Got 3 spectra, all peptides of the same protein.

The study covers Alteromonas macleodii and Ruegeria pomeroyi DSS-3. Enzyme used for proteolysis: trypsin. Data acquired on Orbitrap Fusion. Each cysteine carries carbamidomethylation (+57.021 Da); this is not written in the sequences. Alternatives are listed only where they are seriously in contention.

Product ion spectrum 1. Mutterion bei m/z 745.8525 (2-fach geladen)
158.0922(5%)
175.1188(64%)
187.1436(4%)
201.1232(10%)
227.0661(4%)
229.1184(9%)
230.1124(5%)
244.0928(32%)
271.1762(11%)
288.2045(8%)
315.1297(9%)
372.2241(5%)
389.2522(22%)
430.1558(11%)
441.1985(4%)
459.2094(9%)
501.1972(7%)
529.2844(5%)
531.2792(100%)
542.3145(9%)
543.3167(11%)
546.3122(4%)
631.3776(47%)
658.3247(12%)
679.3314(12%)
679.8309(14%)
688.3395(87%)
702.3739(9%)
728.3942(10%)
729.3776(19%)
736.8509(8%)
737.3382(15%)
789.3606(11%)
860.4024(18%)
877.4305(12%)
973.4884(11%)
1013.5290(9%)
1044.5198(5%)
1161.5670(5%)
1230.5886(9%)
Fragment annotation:
* 175.1188 = y1 +R
* 546.3122 = y4 +SQR
* 877.4305 = y7 +AME
* 531.2792 = y9²⁺ +AL
* 688.3395 = y12²⁺ +QAD
* 244.0928 = b2 +DQ
* 315.1297 = b3 +A
* 430.1558 = b4 +D
* 501.1972 = b5 +A
* 158.0922 = y1-NH3
* 529.2844 = y4-NH3
* 658.3247 = y5-NH3
* 789.3606 = y6-NH3
* 860.4024 = y7-NH3
* 973.4884 = y8-NH3
* 1044.5198 = y9-NH3
* 1230.5886 = y11-NH3
* 679.3314 = y12-H2O²⁺
* 679.8309 = y12-NH3²⁺
* 227.0661 = b2-NH3
* 736.8509 = p-H2O²⁺
* 737.3382 = p-NH3²⁺
Match: DQADALAMESQRR
Est. probability: 99%

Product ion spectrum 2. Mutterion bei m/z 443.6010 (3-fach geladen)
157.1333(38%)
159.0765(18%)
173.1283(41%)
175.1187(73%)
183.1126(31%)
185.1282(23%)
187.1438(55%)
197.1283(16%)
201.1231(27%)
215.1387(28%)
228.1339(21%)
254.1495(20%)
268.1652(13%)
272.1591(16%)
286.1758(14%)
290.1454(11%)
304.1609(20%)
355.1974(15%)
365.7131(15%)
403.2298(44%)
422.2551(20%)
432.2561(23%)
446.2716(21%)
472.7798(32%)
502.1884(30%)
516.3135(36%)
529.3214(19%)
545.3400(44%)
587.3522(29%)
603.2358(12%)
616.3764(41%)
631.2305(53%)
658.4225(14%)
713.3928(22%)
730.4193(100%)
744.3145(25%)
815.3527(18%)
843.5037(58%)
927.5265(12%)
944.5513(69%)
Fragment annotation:
* 175.1187 = y1 +R
* 304.1609 = y2 +E
* 432.2561 = y3 +K
* 545.3400 = y4 +L
* 616.3764 = y5 +A
* 730.4193 = y6 +N
* 365.7131 = y6²⁺
* 843.5037 = y7 +L
* 422.2551 = y7²⁺
* 944.5513 = y8 +T
* 472.7798 = y8²⁺
* 529.3214 = y9²⁺ +L
* 201.1231 = b2 +LS
* 272.1591 = b3 +A
* 713.3928 = y6-NH3
* 927.5265 = y8-NH3
* 183.1126 = b2-H2O
* 254.1495 = b3-H2O
* 173.1283 = a2
* 157.1333 = internal AL-CO
* 159.0765 = internal SA
* 185.1282 = internal AL
* 187.1438 = internal LT-CO
* 197.1283 = internal LT-H2O
* 215.1387 = internal LT
* 228.1339 = internal LN
* 268.1652 = internal ALT-H2O
* 286.1758 = internal ALT
Match: LSALTLNALKER
Est. probability: 99%
Further peaks fit a co-eluting peptide: DRDDELAILDR (3+), giving y2 290.1454, y3 403.2298, b4 502.1884, y4 516.3135, y5 587.3522, b5 631.2305, b6 744.3145, b7 815.3527

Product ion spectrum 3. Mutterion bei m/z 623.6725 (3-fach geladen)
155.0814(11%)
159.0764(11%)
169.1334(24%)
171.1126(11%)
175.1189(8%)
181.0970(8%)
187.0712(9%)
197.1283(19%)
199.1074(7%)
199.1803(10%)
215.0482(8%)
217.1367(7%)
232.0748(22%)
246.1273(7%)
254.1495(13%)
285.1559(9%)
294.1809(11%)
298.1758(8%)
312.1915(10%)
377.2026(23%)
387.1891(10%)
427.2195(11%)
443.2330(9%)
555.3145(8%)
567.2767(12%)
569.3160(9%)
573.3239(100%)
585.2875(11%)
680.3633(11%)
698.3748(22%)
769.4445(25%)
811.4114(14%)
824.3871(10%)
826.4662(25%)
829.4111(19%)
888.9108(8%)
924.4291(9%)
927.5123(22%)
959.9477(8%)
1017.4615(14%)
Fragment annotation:
* 377.2026 = y3 +TEK
* 573.3239 = y5 +PV
* 769.4445 = y7 +PV
* 826.4662 = y8 +G
* 927.5123 = y9 +T
* 171.1126 = b2 +IG
* 387.1891 = b4 +TD
* 585.2875 = b6 +PT
* 698.3748 = b7 +I
* 829.4111 = b8 +M
* 555.3145 = y5-H2O
* 254.1495 = b3-H2O
* 567.2767 = b6-H2O
* 680.3633 = b7-H2O
* 155.0814 = internal GP
* 159.0764 = internal GT
* 169.1334 = internal PV-CO
* 181.0970 = internal PT-H2O
* 197.1283 = internal PV
* 199.1074 = internal PT
* 294.1809 = internal PVP
* 298.1758 = internal PVT
* 312.1915 = internal PTI
* 427.2195 = internal DPTI
* 443.2330 = internal PTIM
Match: IGTDPTIMLTGPVPVTEK
Est. probability: 99%

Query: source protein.
Acetyl-CoA acyltransferase/thiolase (SPO2918, Q5LPD0, Ruegeria pomeroyi).

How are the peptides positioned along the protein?
LSALTLNALKER (31-42), DQADALAMESQRR (164-176), IGTDPTIMLTGPVPVTEK (292-309).

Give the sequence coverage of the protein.
Of the 403 residues in the protein, the peptides cover 43, or 11%.